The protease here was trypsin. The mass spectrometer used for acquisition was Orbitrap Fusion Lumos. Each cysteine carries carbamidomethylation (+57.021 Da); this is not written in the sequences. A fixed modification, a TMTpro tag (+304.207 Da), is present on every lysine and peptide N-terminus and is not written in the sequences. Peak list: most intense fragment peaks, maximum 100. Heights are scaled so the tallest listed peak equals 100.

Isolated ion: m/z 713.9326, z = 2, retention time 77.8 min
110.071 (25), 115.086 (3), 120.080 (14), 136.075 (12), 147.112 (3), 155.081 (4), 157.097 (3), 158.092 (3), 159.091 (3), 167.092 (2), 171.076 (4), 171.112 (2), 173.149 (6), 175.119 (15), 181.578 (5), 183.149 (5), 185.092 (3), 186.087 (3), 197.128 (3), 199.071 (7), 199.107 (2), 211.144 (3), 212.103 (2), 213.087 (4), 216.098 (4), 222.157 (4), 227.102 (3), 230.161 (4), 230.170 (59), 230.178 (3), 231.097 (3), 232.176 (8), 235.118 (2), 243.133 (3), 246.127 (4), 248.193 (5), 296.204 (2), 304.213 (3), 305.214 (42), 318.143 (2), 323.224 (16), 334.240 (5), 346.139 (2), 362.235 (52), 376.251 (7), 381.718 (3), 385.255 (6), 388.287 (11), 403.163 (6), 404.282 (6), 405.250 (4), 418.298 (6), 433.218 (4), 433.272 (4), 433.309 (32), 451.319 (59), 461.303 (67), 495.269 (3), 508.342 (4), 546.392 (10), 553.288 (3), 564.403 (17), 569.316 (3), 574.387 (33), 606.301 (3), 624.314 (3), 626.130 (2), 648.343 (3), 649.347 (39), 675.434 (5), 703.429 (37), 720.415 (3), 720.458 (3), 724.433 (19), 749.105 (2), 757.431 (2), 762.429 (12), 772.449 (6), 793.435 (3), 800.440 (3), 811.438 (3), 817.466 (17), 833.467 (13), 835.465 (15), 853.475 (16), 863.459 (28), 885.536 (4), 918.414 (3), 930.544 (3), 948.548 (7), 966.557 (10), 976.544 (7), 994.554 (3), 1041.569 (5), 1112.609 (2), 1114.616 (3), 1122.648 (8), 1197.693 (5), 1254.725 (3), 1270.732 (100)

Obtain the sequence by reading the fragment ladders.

A precursor at m/z 713.9326 with charge 2+ means a neutral mass of 1425.851 Da.

y-ion ladder, read starting at the C-terminus, from H2O plus a proton (19.018):
y1 451.319: +432.301 = K(+304.21)
y2 564.403: +113.084 = L/I
y3 724.433: +160.030 = C(+57.02)
y4 853.475: +129.042 = E
y5 966.557: +113.082 = L/I
Interval from the last y ion to the full peptide (MH+): 460.30 = a gap that could be R, or G + V, after taking off the terminal +304.21

Reading the b ions from the N-terminus, with a proton (1.007) as the start:
b1 362.235: +361.228 = G with the terminal +304.21
b2 461.303: +99.068 = V
b3 574.387: +113.084 = L/I
b4 703.429: +129.042 = E
b5 863.459: +160.030 = C(+57.02)
b6 976.544: +113.085 = L/I
Mass difference, last b ion to MH+ minus H2O: 432.30 = K(+304.21)

The peptide comes out as GVIECLK, calculated mass 1425.851 Da. The mass differences alone cannot distinguish L from I.

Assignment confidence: firm, 99%
Marked peaks:
305.214,intact tag
334.240,a1
362.235,b1
403.163,int. IEC
433.309,a2
451.319,y1
461.303,b2
546.392,a3
564.403,y2
574.387,b3
675.434,a4
703.429,b4
724.433,y3
835.465,y4-H2O
853.475,y4
863.459,b5
948.548,y5-H2O
966.557,y5
976.544,b6